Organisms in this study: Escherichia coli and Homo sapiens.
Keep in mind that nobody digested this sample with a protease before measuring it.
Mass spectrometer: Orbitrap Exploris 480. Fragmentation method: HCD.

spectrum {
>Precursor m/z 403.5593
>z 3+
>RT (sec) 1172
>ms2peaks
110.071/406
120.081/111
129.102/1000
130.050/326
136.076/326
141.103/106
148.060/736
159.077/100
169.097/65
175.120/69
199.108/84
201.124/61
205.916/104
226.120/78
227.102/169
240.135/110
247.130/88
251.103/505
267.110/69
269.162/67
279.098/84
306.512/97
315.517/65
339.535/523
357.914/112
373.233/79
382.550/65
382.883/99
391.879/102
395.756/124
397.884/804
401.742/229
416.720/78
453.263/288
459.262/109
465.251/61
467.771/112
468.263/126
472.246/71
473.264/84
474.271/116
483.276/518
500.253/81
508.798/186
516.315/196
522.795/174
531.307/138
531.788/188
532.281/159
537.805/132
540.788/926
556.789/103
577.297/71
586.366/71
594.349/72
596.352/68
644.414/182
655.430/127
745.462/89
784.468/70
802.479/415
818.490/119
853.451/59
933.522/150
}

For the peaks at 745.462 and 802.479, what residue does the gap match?
Between the peaks lies a gap of 57.017, matching glycine (G), for which the residue mass is 57.021.

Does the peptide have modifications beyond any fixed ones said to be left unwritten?
No.

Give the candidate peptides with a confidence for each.
KDYGTKRLVE
Probability: 99%

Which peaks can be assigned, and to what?
148.06 = y(1), 247.13 = y(2), 516.32 = y(4), 644.41 = y(5), 745.46 = y(6), 373.23 = y(6)²⁺, 802.48 = y(7), 401.74 = y(7)²⁺, 483.28 = y(8)²⁺, 540.79 = y(9)²⁺, 531.31 = b(9)²⁺, 130.05 = y(1)-H2O, 784.47 = y(7)-H2O, 474.27 = y(8)-H2O²⁺, 531.79 = y(9)-H2O²⁺, 532.28 = y(9)-NH3²⁺, 226.12 = b(2)-H2O, 227.10 = b(2)-NH3, 416.72 = b(7)-NH3²⁺, 473.26 = b(8)-NH3²⁺, 522.80 = b(9)-NH3²⁺, 397.88 = prec-NH3³⁺, 159.08 = internal GT, 251.10 = internal DY-CO, 279.10 = internal DY, 136.08 = immonium Y

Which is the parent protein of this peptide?
Uridine 5'-monophosphate synthase (UMPS, P11172, Homo sapiens), residues 101 to 110.

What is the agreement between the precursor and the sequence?
The computed m/z is 403.5593; the error is therefore 0.0 ppm.

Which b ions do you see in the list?
b9.